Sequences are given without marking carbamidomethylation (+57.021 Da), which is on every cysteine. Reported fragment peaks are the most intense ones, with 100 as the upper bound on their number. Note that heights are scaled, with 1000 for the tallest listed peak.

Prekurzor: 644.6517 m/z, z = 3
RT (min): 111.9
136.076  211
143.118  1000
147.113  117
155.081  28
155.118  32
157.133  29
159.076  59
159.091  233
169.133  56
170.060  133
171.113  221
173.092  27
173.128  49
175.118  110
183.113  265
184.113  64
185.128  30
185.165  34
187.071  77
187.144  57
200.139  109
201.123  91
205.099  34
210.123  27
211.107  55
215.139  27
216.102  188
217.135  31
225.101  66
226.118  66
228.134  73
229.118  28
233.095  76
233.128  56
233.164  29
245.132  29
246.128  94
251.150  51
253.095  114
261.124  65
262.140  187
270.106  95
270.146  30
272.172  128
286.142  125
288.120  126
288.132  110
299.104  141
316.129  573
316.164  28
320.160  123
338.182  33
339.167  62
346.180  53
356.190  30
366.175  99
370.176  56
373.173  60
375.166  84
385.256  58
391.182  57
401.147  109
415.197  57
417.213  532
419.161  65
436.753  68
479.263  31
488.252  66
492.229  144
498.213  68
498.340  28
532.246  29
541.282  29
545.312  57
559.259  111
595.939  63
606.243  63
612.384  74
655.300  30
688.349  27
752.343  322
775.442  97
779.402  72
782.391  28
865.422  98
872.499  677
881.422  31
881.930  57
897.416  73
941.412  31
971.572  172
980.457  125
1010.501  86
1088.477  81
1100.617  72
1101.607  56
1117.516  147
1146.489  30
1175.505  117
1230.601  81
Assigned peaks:
- y1 +K, 147.11
- y2 +D, 262.14
- y3 +E, 391.18
- y4 +T, 492.23
- y5 +Y, 655.30
- y6 +P, 752.34
- y7 +L, 865.42
- y8 +D, 980.46
- y9 +H, 1117.52
- y9++, 559.26
- y10 +L, 1230.60
- y15++, 881.42
- b2 +GI, 171.11
- b3 +D, 286.14
- y3-H2O, 373.17
- b4-H2O, 339.17
- a2, 143.12
- internal-DAT-H2O, 270.11
- internal-DAT, 288.12
- internal-TML, 346.18
- internal-LHD, 366.18
- internal-ATML, 417.21
- internal-DATM, 419.16
- internal-LLHD, 479.26
- internal-PYTED, 606.24
- imm(Y), 136.08
- y15++ M+1, 881.93
Candidate peptides:
* GIDATMLLHDLPYTEDK (0.99)
PTMs: none; Theoretical neutral mass: 1930.9346 Da; From protein: 4-hydroxy-3-methylbut-2-en-1-yl diphosphate synthase (ferredoxin), chloroplastic (LOC100819481, K7LVH5); Organism: Glycine max
Apparently also in the isolation window: WEVPYNLLPR, charge 2, m/z 643.85; its peaks: y1 175.12, y2 272.17, b2 316.13, y3 385.26, b3 415.20, y4 498.34, y5 612.38, y6 775.44, y7 872.50, y8 971.57, y9 1100.62

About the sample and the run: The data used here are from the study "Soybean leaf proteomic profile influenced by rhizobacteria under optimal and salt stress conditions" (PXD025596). Sample: Glycine max. The sample: material: leaf; setting: growth chamber, vermiculite; time: 28 days after planting. The protease used was trypsin. Mass spectrometer used: Q Exactive HF.